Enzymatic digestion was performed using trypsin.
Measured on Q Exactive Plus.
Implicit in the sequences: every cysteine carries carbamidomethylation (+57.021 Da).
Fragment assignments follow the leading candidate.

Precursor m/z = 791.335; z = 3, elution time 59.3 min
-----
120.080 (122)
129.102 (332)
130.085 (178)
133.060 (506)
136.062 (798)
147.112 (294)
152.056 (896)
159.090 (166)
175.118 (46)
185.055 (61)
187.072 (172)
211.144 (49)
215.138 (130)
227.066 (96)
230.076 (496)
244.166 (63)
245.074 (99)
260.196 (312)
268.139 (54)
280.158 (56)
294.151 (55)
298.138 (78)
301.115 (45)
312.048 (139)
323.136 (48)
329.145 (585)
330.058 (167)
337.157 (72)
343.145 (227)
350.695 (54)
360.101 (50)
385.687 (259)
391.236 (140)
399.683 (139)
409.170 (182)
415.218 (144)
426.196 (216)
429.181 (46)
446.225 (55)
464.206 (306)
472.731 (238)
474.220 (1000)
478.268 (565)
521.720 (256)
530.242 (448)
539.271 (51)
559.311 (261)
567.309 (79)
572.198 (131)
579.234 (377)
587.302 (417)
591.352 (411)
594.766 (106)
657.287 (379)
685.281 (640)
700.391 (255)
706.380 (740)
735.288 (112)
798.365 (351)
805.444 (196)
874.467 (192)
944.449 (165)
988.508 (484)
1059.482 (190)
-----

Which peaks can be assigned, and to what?
y1 (147.11) | y2 (260.20) | y3 (391.24) | y4 (478.27) | y5 (591.35) | y6 (706.38) | y7 (805.44) | b2 (268.14) | b4 (572.20) | b5 (685.28) | b5++ (343.15) | b6 (798.37) | b6++ (399.68) | b7++ (464.21) | b8++ (521.72) | b9++ (579.23) | y1-H2O (129.10) | y1-NH3 (130.09) | y8-H3PO4 (874.47) | y9-H3PO4 (988.51) | b3-H3PO4 (337.16) | b4-H3PO4 (474.22) | b5-H3PO4 (587.30) | b6-H3PO4 (700.39) | b6-H3PO4++ (350.70) | b7-H3PO4++ (415.22) | b8-H3PO4 (944.45) | b8-H3PO4++ (472.73) | b9-H3PO4 (1059.48) | b9-H3PO4++ (530.24) | b10-H3PO4++ (594.77) | b12-H3PO4++ (735.29) | a5 (657.29) | int. EDD (360.10)

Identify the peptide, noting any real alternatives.
(-17.03)-QRS(+79.97)HILEDDENS(+79.97)VDISMLK
Estimated confidence: 99%

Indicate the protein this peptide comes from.
WD repeat and HMG-box DNA-binding protein 1 (WDHD1, O75717), residues 372 to 390.

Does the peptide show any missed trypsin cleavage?
Cleavage was missed after R2, for a total of 1.

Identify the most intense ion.
The signal at m/z 474.220 is annotated b4-H3PO4: the first 4 residues (QRSH), charge 1+ after loss of phosphoric acid.